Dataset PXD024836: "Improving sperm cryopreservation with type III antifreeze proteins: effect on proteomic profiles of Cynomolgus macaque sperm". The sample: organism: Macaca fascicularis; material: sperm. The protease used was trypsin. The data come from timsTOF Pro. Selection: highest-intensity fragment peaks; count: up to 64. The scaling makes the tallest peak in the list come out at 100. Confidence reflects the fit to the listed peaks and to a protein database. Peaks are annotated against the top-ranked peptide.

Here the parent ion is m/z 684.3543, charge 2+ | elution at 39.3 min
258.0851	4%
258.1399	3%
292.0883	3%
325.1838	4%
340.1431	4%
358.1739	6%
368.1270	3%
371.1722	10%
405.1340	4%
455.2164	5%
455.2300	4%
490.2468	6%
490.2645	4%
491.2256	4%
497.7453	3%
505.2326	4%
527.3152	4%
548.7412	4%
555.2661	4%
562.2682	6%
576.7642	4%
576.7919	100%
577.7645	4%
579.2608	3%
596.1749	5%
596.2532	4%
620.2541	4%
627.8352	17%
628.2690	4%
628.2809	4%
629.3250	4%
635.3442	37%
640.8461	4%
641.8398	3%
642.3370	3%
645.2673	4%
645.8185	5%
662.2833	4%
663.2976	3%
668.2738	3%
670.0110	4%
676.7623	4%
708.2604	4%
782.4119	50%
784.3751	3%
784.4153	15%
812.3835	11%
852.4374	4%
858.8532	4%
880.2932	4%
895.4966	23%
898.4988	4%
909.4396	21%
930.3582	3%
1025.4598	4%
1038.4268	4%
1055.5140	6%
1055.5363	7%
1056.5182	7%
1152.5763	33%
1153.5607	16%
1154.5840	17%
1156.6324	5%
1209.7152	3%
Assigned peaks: 635.3442 -> y5; 782.4119 -> y6; 895.4966 -> y7; 1152.5763 -> y9; 576.7919 -> y9++; 371.1722 -> PC(cam)I internal
Top hit: SKPC(cam)IFPSIYR, probability 99%
Mods: carbamidomethylation on C4; Error: -9.3 ppm; Explained intensity: 45%; Bond coverage: 4 of 10; Precursor neutral mass: 1366.694 Da; Termini: one end was not made by the enzyme; Residues the ladder does not order: S1-K2, P3-C4, P7-R11